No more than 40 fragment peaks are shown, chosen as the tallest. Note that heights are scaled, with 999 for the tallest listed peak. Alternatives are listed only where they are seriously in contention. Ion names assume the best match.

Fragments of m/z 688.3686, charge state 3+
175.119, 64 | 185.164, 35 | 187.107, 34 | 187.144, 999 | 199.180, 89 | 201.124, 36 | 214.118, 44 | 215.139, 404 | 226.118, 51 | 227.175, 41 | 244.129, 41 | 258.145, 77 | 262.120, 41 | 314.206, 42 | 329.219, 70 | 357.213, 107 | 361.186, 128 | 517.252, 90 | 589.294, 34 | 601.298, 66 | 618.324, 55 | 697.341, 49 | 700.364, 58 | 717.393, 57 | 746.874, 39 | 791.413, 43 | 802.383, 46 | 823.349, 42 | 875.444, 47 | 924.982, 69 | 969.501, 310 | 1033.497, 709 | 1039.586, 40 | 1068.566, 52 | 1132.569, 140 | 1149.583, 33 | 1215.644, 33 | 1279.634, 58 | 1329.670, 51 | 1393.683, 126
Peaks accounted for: 175.119: y1; 1033.497: y8; 517.252: y8^2; 1132.569: y9; 1279.634: y10; 1393.683: y11; 697.341: y11^2; 746.874: y12^2; 875.444: y15^2; 924.982: y16^2; 215.139: b2; 314.206: b3; 969.501: y8-64; 1068.566: y9-64; 1329.670: y11-64; 187.144: a2; 187.107: int(VS); 214.118: int(VN); 244.129: int(KD); 258.145: int(SGL); 262.120: int(NF); 357.213: int(IVSG); 361.186: int(VNF)
Candidate sequences:
#1 TIVSGLVNFVPIEEM[+15.9949]KDR (confidence 99%)
Modified residues: oxidation on M15; Chemical formula: C91H151N23O29S; Share of listed intensity explained: 82%; Bonds covered: 8 of 17; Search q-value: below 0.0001

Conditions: Origin (species): Nasonia vitripennis. Proteomic profiling of heads, legs and testes of Nasonia vitripennis males across four successive pupal stages (white, red-eyed white, bicolor, black nymph), with a focus on testis differentiation. Each tissue and stage was sampled as three independent pools of 64 wasps. Proteins were proteolysed with trypsin. Data were collected on Q Exactive HF.